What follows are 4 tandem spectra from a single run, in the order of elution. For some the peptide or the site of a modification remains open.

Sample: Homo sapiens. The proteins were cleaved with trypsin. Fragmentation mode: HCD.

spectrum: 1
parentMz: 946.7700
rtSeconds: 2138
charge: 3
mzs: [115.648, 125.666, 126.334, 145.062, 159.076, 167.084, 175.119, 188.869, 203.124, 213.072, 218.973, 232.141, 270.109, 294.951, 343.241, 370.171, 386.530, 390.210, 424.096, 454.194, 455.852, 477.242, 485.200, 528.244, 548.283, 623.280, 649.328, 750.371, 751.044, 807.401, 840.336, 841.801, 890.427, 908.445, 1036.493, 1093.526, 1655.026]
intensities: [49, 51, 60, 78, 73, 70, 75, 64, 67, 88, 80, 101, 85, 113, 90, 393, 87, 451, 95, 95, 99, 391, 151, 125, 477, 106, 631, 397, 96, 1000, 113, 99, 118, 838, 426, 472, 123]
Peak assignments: 175.119 (y1), 232.141 (y2), 390.210 (y4), 477.242 (y5), 548.283 (y6), 649.328 (y7), 750.371 (y8), 807.401 (y9), 908.445 (y10), 1093.526 (y13), 159.076 (b2), 528.244 (b6), 890.427 (y10-18), 145.062 (internal SG), 370.171 (internal PSGQ)
Ranking:
  SAPSGQNGVGSLSGQADGSSGGATGTTASGTGR as its M+1 isotope	65%
  SAPSGQN(+0.98)GVGSLSGQADGSSGGATGTTASGTGR	20%
  none of these	15%
Species: Homo sapiens

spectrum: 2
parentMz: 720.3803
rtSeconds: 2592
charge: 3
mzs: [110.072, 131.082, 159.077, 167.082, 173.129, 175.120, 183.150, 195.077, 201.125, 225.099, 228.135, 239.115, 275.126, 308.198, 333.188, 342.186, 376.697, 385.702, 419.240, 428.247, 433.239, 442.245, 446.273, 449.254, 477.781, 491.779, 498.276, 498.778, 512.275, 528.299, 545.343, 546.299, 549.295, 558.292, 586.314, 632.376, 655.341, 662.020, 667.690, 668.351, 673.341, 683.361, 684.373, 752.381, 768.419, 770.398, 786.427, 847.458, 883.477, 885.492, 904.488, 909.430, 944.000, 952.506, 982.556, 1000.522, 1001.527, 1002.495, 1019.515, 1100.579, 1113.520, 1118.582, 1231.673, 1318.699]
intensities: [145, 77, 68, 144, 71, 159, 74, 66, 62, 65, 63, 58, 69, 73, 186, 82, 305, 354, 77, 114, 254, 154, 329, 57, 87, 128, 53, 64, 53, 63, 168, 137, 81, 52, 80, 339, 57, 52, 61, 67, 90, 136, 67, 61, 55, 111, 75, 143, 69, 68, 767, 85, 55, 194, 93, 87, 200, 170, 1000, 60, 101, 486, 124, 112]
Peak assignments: 175.120 (y1), 333.188 (y3), 446.273 (y4), 545.343 (y5), 632.376 (y6), 847.458 (y8), 904.488 (y9), 1019.515 (y10), 1118.582 (y11), 1231.673 (y12), 1318.699 (y13), 952.506 (y18^2+), 667.690 (y19^3+), 159.077 (b2), 1002.495 (y10-17), 1100.579 (y11-18), 944.000 (y18-17^2+), 512.275 (b10-18^2+), 131.082 (a2), 228.135 (a3), 173.129 (internal SI-28), 201.125 (internal SI), 225.099 (internal HS), 239.115 (internal TH), 275.126 (internal HH), 308.198 (internal PPI), 449.254 (internal PITH), 586.314 (internal PITHH), 673.341 (internal PITHHS), 683.361 (internal PPITHH), 110.072 (imm. H)
Ranking:
  ASPPITHHSIVN(+0.98)GQSSVLSAR	99%
Elemental formula: C92H151N29O31
Theoretical neutral mass: 2158.1131 Da
Error: +2.8 ppm
Species: Homo sapiens
Residues whose order the peaks leave open: A1-S2, P4-H8, Q14-S15, S19-A20

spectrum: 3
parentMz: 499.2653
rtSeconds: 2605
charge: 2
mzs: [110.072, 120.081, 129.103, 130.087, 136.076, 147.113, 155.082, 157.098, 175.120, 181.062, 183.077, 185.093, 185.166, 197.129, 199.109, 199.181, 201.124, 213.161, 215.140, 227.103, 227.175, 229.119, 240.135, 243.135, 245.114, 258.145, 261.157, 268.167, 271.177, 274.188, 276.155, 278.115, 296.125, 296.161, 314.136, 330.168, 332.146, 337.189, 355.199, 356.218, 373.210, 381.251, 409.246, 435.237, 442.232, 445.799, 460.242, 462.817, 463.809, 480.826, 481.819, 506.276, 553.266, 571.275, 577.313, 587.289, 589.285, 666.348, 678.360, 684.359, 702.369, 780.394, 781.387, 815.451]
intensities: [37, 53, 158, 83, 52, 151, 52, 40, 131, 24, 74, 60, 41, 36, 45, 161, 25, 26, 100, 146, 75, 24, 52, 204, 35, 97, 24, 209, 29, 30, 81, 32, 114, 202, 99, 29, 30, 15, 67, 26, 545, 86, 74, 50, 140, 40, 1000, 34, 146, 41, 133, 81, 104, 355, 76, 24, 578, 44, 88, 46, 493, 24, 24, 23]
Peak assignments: 147.113 (y1), 276.155 (y2), 373.210 (y3), 460.242 (y4), 589.285 (y5), 702.369 (y6), 815.451 (y7), 183.077 (b2), 296.161 (b3), 409.246 (b4), 129.103 (y1-18), 130.087 (y1-17), 258.145 (y2-18), 355.199 (y3-18), 442.232 (y4-18), 571.275 (y5-18), 684.359 (y6-18), 435.237 (y8-17^2+), 155.082 (a2), 268.167 (a3), 381.251 (a4), 157.098 (internal SP-28), 185.093 (internal SP), 199.109 (internal PE-28), 199.181 (internal IL-28), 215.140 (internal LE-28), 227.103 (internal PE), 227.175 (internal IL), 243.135 (internal LE), 296.125 (internal ESP-18), 314.136 (internal ESP), 330.168 (internal LES), 356.218 (internal ILE)
Ranking:
  (-17.03)-QAILESPEK	99%
Elemental formula: C44H72N10O16
Theoretical neutral mass: 996.5128 Da
Error: +3.3 ppm
Species: Homo sapiens
Residues whose order the peaks leave open: Q1-A2

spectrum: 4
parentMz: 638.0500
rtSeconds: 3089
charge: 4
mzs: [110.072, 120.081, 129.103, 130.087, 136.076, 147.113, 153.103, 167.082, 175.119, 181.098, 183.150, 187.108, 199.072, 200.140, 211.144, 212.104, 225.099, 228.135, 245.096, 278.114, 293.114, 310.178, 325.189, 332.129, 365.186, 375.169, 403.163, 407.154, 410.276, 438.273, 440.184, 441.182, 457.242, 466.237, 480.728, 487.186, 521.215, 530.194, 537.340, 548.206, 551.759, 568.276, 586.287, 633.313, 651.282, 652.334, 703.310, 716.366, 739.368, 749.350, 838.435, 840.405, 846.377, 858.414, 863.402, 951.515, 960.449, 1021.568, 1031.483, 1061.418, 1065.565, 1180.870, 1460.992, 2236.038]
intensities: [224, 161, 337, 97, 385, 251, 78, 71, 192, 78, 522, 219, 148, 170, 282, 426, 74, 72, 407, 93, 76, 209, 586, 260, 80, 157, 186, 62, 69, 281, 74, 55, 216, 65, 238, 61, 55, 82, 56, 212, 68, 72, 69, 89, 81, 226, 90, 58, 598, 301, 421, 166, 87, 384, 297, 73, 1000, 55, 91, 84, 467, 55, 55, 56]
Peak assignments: 147.113 (y1), 310.178 (y2), 457.242 (y3), 586.287 (y4), 749.350 (y5), 863.402 (y6), 960.449 (y7), 480.728 (y7^2+), 1031.483 (y8), 846.377 (y14^2+), 225.099 (b2), 858.414 (b7), 551.759 (b9^2+), 703.310 (b12^2+), 129.103 (y1-18), 130.087 (y1-17), 568.276 (y4-18), 840.405 (b7-18), 325.189 (internal NIP), 332.129 (internal PM(+15.99)S), 375.169 (internal PNY), 407.154 (internal NYE), 440.184 (internal YEF), 548.206 (internal PM(+15.99)SSE), 651.282 (internal PNYEF), 110.072 (imm. H), 120.081 (imm. F), 136.076 (imm. Y)
Ranking:
  HSDKYNIPM(+15.99)SSEIAPNYEFYK	99%
Elemental formula: C115H165N27O37S
Theoretical neutral mass: 2548.1580 Da
Error: +5.0 ppm
Species: Homo sapiens
Residues whose order the peaks leave open: H1-S2, D3-I7, P8-M9, S10-E12